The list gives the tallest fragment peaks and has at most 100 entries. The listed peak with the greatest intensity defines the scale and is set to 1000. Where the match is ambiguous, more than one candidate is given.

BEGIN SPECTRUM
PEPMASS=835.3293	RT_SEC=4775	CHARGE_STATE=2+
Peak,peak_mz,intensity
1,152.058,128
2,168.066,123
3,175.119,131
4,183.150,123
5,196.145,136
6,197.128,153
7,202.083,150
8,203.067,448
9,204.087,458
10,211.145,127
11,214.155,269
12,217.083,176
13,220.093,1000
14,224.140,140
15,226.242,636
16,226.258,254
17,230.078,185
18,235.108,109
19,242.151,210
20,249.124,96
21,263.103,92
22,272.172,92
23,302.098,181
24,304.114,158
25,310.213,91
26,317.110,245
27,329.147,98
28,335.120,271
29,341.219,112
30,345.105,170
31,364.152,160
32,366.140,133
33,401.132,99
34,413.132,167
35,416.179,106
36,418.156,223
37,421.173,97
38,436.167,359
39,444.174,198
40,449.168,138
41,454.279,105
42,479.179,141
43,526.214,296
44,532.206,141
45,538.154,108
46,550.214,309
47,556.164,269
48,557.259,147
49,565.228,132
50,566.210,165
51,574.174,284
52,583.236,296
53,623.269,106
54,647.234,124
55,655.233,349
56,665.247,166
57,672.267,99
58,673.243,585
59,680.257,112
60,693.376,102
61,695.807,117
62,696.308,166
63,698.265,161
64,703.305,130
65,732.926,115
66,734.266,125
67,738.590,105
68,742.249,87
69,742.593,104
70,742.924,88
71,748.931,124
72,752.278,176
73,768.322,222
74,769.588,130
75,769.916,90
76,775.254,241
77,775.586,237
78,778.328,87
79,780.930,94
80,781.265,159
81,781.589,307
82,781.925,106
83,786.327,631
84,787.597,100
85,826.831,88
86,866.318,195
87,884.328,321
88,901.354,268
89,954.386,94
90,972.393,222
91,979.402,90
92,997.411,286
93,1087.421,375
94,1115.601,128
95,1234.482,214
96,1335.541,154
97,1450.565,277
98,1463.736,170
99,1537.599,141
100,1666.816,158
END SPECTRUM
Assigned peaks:
202.083,a3+
203.067,y2-NH3+
217.083,int TD
220.093,y2+
230.078,b3+
235.108,int DF-CO
249.124,int FT
263.103,int DF
302.098,int DAD
304.114,int TDS
317.110,y3-H2O+
329.147,int GGDV
335.120,y3+
345.105,b4+
364.152,int DFT
418.156,y4-H2O+
436.167,y4+
449.168,int DADF
479.179,int DFTD
556.164,b7-H2O+
565.228,y5-H2O+
566.210,y5-NH3+
574.174,b7+
583.236,y5+
655.233,b8-H2O+
673.243,b8+
680.257,y6-H2O+
698.265,y6+
752.278,y7-NH3+
768.322,b9-H2O+
786.327,b9+
866.318,y8-H2O+
884.328,y8+
901.354,b10+
954.386,b11-H2O+
972.393,b11+
979.402,y9-H2O+
997.411,y9+
1087.421,b12+
1234.482,b13+
1335.541,b14+
1450.565,b15+
1537.599,b16+
Leading candidate: GGDN[Deamidated]GGDVIDADFTDSN
Confidence: 98%
PTMs: deamidation on N4; Molecular formula: C66H96N18O33; Matched intensity: 54%; Order not shown by the fragments: G1-D3, G5-D7

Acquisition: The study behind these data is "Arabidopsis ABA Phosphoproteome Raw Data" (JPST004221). The sample was sourced from Arabidopsis thaliana. Recorded for this sample: strain: Col-0; genotype: wild type; material: shoot; treatment: abscisic acid (ABA); dose: 50 µM; time: 90 min; extract: phosphopeptide enrichment (HAMMOC). Digestion: trypsin. The measurements used Q Exactive as the mass spectrometer and HCD for fragmentation.